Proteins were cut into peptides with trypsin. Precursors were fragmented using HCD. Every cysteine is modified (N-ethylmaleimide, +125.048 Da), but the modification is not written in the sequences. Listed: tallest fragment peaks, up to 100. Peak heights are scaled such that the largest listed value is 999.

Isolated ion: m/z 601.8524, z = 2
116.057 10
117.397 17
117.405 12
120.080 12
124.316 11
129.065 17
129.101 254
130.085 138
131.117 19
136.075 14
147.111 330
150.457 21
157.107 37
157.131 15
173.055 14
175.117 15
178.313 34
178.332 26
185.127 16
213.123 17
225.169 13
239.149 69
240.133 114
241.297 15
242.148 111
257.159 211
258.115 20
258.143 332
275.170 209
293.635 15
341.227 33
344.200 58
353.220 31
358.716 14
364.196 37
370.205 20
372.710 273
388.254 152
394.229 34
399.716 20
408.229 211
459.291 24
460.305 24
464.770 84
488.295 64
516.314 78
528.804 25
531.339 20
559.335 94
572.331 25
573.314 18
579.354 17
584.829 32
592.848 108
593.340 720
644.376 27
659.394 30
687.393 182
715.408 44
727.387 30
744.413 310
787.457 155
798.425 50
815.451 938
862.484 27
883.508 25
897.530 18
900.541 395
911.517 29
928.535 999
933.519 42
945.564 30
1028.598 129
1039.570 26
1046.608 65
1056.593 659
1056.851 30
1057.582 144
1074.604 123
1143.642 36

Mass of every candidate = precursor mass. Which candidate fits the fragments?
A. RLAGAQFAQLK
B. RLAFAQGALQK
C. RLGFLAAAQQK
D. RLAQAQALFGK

B, namely RLAFAQGALQK. Series b and y, matched ions: 13 for A, 23 for B, 8 for C and 7 for D.

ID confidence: 0.99
Annotation:
b9	928.535
b8	815.451
precursor-NH3 2+	593.340
b10	1056.593
a9	900.541
y2-NH3	258.143
y1	147.111
b7	744.413
b7 2+	372.710
y1-H2O	129.101
b8 2+	408.229
y2-H2O	257.159
y2	275.170
b6	687.393
a8	787.457
y3	388.254
y1-NH3	130.085
a10	1028.598
LQ internal	242.148
precursor-H2O 2+	592.848
b5	559.335
b9 2+	464.770
y5	516.314
y10	1046.608
b4	488.295
b6 2+	344.200
b8-NH3	798.425
y7	715.408
y9	933.519
b7-NH3 2+	364.196
b3	341.227
a6	659.394
b7-NH3	727.387
b9-NH3	911.517
y6	644.376
y8	862.484
b10-NH3	1039.570
b10 2+	528.804
y4	459.291
a4	460.305
a5	531.339
b8-NH3 2+	399.716
QGAL internal	370.205
GA internal	129.065
LA internal	185.127
LA-CO internal	157.131
immonium F	120.080